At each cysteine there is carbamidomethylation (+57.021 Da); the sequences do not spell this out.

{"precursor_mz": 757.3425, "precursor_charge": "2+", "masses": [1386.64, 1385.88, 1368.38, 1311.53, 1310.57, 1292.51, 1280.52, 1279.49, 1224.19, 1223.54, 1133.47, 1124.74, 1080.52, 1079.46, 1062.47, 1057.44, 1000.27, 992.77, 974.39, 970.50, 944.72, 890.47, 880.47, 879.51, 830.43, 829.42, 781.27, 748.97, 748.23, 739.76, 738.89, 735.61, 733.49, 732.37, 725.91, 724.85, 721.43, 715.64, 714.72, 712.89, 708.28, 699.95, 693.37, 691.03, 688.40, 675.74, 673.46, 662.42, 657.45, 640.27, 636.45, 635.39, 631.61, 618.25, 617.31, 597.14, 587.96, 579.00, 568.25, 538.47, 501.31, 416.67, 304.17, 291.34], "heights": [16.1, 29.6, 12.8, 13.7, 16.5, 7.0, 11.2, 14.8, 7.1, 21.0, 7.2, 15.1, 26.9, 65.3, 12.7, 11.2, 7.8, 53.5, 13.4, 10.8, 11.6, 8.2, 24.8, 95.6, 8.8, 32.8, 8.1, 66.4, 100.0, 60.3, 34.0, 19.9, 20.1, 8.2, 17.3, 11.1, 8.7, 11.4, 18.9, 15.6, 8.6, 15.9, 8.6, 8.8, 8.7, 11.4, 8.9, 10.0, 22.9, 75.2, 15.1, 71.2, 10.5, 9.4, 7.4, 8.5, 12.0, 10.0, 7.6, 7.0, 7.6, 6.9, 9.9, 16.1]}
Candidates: {"SFSLSYGDGSTVSGK + a sodium ion in place of a proton (+21.982 Da) (site open)": 0.90}
Measured neutral mass: 1512.670 Da
Matched peaks: y3 (291.34), b3-H2O (304.17), y12++ (597.14), y7-H2O (617.31), y7 (635.39), y7 isotope (636.45), y13++ (640.27), a6 (657.45), precursor-H2O++ (748.23), y9 (829.42), y9 isotope (830.43), b8 (879.51), b8 isotope (880.47), y10-H2O (974.39), y10 (992.77), y11-NH3 (1062.47), y11 (1079.46), y11 isotope (1080.52), b12 (1223.54), y13 (1279.49), y13 isotope (1280.52), b13-H2O (1292.51), b13 (1310.57), b13 isotope (1311.53)

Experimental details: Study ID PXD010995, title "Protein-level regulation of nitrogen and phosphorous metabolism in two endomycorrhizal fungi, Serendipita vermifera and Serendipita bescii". This one is from Serendipita vermifera MAFF 305830. The sample: method: 2D LC-MS/MS, LTQ Orbitrap. Proteolysis: trypsin. Fragment m/z values are accurate only to about 0.5.